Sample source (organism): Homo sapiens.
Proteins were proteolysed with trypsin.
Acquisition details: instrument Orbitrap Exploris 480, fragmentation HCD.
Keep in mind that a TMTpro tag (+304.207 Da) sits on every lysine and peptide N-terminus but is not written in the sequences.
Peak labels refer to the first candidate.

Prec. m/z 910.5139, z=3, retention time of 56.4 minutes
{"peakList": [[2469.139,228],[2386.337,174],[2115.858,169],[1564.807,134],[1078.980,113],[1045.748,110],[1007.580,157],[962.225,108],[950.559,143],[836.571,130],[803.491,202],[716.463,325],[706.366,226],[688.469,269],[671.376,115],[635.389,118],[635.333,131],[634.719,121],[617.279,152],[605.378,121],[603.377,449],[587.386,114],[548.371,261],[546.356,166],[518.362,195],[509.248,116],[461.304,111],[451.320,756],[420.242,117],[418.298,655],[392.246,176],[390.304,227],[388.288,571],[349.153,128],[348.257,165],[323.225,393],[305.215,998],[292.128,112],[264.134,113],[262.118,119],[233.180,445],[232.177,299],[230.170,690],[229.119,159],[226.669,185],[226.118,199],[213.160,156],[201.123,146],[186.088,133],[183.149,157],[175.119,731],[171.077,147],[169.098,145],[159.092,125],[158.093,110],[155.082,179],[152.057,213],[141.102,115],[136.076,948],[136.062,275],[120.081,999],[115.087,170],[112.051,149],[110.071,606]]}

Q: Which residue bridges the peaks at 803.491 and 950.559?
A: The step is 147.068; phenylalanine (F) has residue mass 147.068 and matches it.

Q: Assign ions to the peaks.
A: immonium F (120.081), immonium Y (136.076), SFG internal (292.128), cleaved tag (305.215), a1 (390.304), b1 (418.298), y1 (451.320), a2 (518.362), b2 (546.356), b3 (603.377), a4 (688.469), b4 (716.463), b5 (803.491), b6 (950.559), b7 (1007.580)

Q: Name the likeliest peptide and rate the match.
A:
1. LQGISFGM(+15.99)YSAEELKK (0.99)

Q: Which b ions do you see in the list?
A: b1, b2, b3, b4, b5, b6 and b7.

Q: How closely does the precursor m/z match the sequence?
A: Referenced to the computed m/z of 910.5170, the error is -3.4 ppm.

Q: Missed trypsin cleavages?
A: Total missed: 1 (after K15).